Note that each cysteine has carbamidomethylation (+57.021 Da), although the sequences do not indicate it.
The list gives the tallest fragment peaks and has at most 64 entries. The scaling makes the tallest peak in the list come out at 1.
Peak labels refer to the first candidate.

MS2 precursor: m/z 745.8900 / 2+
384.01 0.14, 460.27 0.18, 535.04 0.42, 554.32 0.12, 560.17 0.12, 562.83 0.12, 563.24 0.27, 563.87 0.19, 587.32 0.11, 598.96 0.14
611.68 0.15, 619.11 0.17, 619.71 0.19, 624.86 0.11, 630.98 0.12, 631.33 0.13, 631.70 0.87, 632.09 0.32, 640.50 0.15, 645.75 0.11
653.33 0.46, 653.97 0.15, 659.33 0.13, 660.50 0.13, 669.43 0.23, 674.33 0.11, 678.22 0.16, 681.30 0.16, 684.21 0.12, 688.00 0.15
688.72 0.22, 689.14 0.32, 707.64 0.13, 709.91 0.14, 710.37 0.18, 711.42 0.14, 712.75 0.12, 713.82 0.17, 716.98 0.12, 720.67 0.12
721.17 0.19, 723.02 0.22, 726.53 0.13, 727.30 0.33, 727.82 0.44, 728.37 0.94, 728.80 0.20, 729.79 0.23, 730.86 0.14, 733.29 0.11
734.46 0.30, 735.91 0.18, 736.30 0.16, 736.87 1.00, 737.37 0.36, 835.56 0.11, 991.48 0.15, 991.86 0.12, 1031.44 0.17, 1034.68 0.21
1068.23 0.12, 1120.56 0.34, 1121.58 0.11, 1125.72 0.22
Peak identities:
y4: 460.27
y6 +VD: 674.33
y9 +SET: 991.48
y10 +E: 1120.56
y11++ +K: 624.86
y12++ +G: 653.33
b6: 587.32
b10: 1031.44
precursor-H2O++: 736.87
y10 isotope: 1121.58
Best match: GQGKESETVDSLLK 0.99
Modified residues: none; Calculated monoisotopic mass: 1489.7624 Da; Mass error: +2.0 ppm; Share of listed intensity explained: 19%; Bonds covered: 7 of 13; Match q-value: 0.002; Precursor neutral mass: 1489.765 Da

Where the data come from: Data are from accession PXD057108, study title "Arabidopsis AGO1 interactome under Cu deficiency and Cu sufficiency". Sample origin: Arabidopsis thaliana. Conditions of this sample: strain: Col-0; material: seedlings; time: 12 days growth; extract: Strep-Tactin affinity purification of TST-AGO1 complexes. Cleavage enzyme: trypsin. Which instrument and fragmentation? Orbitrap Fusion and CID. Fragment m/z values are accurate only to about 0.5.